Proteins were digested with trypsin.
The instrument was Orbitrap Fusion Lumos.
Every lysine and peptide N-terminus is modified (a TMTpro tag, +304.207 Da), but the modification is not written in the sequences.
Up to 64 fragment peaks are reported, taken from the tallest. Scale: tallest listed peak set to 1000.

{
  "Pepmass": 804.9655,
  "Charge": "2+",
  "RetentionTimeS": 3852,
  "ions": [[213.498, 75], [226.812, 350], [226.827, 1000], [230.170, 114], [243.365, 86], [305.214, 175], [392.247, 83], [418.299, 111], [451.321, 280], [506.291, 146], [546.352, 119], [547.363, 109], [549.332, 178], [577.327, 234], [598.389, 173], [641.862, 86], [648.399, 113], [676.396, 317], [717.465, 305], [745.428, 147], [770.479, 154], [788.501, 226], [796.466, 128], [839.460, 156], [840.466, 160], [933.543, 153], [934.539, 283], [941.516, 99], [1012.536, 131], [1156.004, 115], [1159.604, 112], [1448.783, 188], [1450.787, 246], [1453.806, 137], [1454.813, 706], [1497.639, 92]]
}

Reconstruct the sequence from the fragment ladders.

The precursor has m/z 804.9655 and charge 2+, which gives a neutral mass of 1607.916 Da.

Take water plus a proton (19.018) as the start and read the y series from the C-terminus:
y1 451.321: +432.303 = K(+304.21)
y2 598.389: +147.068 = F
y4 770.479: +172.090 = a mass that would fit A + T
y5 933.543: +163.064 = Y
From the end of the y ladder to the whole peptide (MH+): 675.38 = a gap of unknown composition

b fragments, read from the N-terminus, starting with one proton (1.007):
b1 392.247: +391.240 = S with the terminal +304.21
b2 506.291: +114.044 = N
b3 577.327: +71.036 = A
b4 676.396: +99.069 = V
b5 839.460: +163.064 = Y

Result: SNAVY{172.090}FK, incomplete where a mass is shown.

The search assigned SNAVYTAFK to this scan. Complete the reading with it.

TA weighs 172.085, for the gap of 172.090.
The peptide's calculated mass is 1607.917 Da.

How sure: near certain, 99%
Peak identities:
451.321	y1
598.389	y2
770.479	y4
933.543	y5
392.247	b1
506.291	b2
577.327	b3
676.396	b4
839.460	b5
549.332	a3
648.399	a4
305.214	intact tag
840.466	b5+i